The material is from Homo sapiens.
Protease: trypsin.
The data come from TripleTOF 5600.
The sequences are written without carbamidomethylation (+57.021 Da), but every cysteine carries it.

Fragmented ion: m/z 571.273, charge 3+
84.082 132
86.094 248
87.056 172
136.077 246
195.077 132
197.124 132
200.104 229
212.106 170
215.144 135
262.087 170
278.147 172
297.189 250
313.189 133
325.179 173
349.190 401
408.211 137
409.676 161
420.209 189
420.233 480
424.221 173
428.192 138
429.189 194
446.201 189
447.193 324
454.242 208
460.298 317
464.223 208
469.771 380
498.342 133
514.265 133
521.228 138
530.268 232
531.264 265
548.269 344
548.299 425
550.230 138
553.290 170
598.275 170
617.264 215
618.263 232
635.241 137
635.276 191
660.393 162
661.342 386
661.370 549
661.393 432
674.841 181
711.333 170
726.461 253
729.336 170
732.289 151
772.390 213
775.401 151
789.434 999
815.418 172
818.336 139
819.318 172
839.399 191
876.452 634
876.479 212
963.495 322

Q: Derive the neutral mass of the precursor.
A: 1710.797 Da. Working: subtract the proton mass 1.00728 from the m/z, then multiply by 3.

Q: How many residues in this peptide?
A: Length: 16 residues.

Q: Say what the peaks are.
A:
349.190,y3
420.233,y4
661.370,y6
789.434,y7
876.452,y8
963.495,y9
200.104,b2
464.223,b4
521.228,b5
635.276,b6
531.264,y5-NH3
772.390,y7-NH3
530.268,y10-H2O(2+)
446.201,b4-H2O
447.193,b4-NH3
617.264,b6-H2O
618.263,b6-NH3
732.289,b7-NH3
818.336,b8-H2O
819.318,b8-NH3
313.189,int IQA
84.082,Imm-K-NH3
86.094,Imm-L/I
87.056,Imm-N
136.077,Imm-Y

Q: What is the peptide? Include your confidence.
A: QAYTGNNSSQIQAAMK - 99%

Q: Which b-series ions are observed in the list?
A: b2, b4, b5 and b6.

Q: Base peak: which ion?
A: That peak, m/z 789.434, is y7: the last 7 residues (QIQAAMK), charge 1+.

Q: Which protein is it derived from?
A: Mitochondrial import receptor subunit TOM70 (TOMM70, O94826), residues 448 to 463.